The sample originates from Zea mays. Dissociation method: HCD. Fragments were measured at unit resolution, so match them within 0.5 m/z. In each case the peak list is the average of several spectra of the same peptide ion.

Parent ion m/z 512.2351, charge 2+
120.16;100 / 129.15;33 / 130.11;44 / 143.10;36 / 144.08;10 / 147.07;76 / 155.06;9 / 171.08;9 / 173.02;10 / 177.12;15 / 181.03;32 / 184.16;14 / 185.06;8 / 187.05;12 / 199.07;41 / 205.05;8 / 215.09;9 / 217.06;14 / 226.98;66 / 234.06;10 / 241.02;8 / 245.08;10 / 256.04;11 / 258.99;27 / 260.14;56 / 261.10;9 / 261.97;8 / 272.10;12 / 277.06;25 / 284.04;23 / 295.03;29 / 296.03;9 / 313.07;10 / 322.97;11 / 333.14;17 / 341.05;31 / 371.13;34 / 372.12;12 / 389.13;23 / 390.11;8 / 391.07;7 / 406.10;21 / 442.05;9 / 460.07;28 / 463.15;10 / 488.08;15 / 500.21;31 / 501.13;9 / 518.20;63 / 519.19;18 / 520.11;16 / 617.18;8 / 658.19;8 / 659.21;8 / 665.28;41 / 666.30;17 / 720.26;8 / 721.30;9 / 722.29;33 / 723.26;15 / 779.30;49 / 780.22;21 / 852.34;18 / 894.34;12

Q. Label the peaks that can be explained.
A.
147.07	y1
260.14	y2
389.13	y3
518.20	y4
665.28	y5
333.14	y5 2+
722.29	y6
779.30	y7
894.34	y8
245.08	b2
226.98	b2-H2O
284.04	b3-H2O
341.05	b4-H2O
488.08	b5-H2O
617.18	b6-H2O
217.06	a2
120.16	imm. F
519.19	y4 M+1
666.30	y5 M+1
723.26	y6 M+1
780.22	y7 M+1

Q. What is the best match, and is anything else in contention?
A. EDGGFEEIK 0.99

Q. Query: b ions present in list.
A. b2.